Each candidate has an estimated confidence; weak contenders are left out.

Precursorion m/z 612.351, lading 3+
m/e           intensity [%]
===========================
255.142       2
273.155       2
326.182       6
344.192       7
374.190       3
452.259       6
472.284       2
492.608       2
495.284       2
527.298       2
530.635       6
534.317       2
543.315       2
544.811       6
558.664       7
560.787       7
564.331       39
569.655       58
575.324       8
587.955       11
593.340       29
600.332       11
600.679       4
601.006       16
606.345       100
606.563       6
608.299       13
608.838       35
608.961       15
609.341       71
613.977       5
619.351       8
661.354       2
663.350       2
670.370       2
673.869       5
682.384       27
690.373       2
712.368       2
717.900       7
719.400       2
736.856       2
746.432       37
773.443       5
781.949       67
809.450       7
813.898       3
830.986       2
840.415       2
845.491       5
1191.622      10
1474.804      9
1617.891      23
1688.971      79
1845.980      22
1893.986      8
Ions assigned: 606.345 = precursor-H2O(3+) | 781.949 = y14(2+) | 564.331 = y10-H2O(2+) | 746.432 = y13(2+) | 608.838 = y11(2+) | 593.340 = y16(3+) | 682.384 = y12(2+) | 1617.891 = b15 | 600.332 = y11-NH3(2+) | 1474.804 = y13-NH3 | 619.351 = b6 | 344.192 = b4 | 809.450 = b15(2+) | 326.182 = b4-H2O | 544.811 = y9(2+) | 452.259 = b9(2+) | 773.443 = y14-NH3(2+) | 845.491 = y7 | 673.869 = y12-NH3(2+) | 273.155 = b3 | 472.284 = b5 | 255.142 = b3-H2O
Proposed sequence: GSKAKFAGRSFRNPLAK (0.99)
Calculated monoisotopic mass: 1834.0326 Da
Intensity explained: 53%
Bond coverage: 9 of 16
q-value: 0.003
Protein match: Enolase (Cadr_000013178, A0A5N4DC45)
Observed mass: 1834.031 Da
Order not fixed by the main ion series: S2-K3, A7-G8, F11-L15, A16-K17

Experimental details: Organism(s): Camelus dromedarius. Seasonal peptidomics of the dromedary camel supraoptic nucleus, part of a study linking hypothalamo-neurohypophyseal system adaptation to summer dehydration. Tissue extracts from summer (n=3) and winter (n=4) animals were pooled by season, fractionated by HPLC, and peptide-containing fractions were characterized by LC-MS/MS for qualitative comparison. Sample details: run type: fraction series; material: supraoptic nucleus; setting: summer; extract: aqueous 2,5-dihydroxybenzoic acid extract, C18 HPLC fraction. Enzyme: none (no digestion step). Instrument of acquisition: impact HD.